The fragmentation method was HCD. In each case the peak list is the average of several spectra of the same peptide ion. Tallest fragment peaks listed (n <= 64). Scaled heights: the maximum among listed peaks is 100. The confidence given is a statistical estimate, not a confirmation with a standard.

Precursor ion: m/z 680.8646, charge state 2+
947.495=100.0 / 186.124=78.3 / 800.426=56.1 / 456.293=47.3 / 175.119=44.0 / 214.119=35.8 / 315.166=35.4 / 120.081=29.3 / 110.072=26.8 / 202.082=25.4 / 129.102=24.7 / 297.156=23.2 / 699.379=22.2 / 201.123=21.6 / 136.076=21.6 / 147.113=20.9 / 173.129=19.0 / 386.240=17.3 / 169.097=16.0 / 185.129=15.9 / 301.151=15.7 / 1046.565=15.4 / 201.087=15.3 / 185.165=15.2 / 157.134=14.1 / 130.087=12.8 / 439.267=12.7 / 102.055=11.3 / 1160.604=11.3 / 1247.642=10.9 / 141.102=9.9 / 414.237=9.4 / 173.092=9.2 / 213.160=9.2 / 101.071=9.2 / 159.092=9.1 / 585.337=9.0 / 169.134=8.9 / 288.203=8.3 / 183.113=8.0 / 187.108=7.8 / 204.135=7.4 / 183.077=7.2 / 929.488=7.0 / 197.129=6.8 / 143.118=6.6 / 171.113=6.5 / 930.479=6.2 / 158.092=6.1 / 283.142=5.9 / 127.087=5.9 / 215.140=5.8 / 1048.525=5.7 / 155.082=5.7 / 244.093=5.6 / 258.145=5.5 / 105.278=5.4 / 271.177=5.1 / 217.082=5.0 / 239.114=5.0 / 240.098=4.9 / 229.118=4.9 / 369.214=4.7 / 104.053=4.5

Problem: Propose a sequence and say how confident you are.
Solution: ISNVFTNEPALR - almost certain, 99%

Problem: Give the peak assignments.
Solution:
y(1)+ +R 175.119
y(2)+ +L 288.203
y(4)+ +PA 456.293
y(5)+ +E 585.337
y(6)+ +N 699.379
y(7)+ +T 800.426
y(8)+ +F 947.495
y(9)+ +V 1046.565
y(10)+ +N 1160.604
y(11)+ +S 1247.642
b(2)+ +IS 201.123
b(3)+ +N 315.166
b(4)+ +V 414.237
y(1)-NH3+ 158.092
y(2)-NH3+ 271.177
y(4)-NH3+ 439.267
y(8)-H2O+ 929.488
b(2)-H2O+ 183.113
b(3)-H2O+ 297.156
a(2)+ 173.129
a(4)+ 386.240
PA-CO internal 141.102
AL-CO internal 157.134
PA internal 169.097
AL internal 185.129
NV-CO internal 186.124
SN internal 202.082
NV internal 214.119
NE internal 244.093
SNV-H2O internal 283.142
SNV internal 301.151
imm. E 102.055
imm. F 120.081
y(8)-H2O+ M+1 930.479

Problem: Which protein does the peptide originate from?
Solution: Acetylornithine/succinyldiaminopimelate aminotransferase (argD, P18335), residues 77 to 88.